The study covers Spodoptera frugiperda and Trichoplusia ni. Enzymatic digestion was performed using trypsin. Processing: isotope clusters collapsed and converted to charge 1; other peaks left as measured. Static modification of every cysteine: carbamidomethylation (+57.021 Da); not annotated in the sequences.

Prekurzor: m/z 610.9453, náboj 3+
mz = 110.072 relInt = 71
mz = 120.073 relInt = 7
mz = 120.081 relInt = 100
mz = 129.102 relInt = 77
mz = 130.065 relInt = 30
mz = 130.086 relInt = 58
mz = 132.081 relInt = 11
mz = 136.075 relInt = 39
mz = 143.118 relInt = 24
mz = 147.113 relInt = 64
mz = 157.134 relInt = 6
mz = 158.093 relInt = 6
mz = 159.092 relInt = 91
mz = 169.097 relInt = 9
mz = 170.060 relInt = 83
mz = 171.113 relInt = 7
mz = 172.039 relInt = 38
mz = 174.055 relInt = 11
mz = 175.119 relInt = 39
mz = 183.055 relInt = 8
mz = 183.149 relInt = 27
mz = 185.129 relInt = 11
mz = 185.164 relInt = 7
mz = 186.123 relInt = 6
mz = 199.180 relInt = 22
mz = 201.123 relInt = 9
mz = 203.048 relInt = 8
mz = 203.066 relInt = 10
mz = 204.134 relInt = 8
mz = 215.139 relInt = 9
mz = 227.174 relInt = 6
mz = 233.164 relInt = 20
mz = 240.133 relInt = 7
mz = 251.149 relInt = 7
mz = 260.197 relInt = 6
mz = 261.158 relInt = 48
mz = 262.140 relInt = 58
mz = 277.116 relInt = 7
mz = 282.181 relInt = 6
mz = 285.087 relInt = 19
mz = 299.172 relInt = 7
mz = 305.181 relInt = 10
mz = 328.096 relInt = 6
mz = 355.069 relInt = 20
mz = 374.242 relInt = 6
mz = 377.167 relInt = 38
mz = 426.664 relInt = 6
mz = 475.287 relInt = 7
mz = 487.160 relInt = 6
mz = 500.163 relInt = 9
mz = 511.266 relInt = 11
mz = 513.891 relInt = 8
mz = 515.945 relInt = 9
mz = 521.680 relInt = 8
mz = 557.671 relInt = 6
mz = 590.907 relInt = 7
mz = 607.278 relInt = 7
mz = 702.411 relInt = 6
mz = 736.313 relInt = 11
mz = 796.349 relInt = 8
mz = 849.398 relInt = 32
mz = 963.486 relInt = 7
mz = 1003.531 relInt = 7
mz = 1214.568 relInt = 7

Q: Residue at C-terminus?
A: It is lysine (K).

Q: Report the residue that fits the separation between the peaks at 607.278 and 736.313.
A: The match is glutamate (E): gap 129.035, residue mass 129.043.

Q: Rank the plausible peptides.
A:
  WDDSLDHLIEMVDDK (99%)

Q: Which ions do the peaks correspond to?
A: 159.092: imm W; 129.102: y1-H2O; 110.072: imm H; 147.113: y1; 130.086: y1-NH3; 262.140: y2; 377.167: y3; 849.398: y7; 736.313: y6; 1214.568: y10; 607.278: y5

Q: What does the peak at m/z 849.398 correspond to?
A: Assignment for m/z 849.398: y7, i.e. the last 7 residues (IEMVDDK), charge 1+.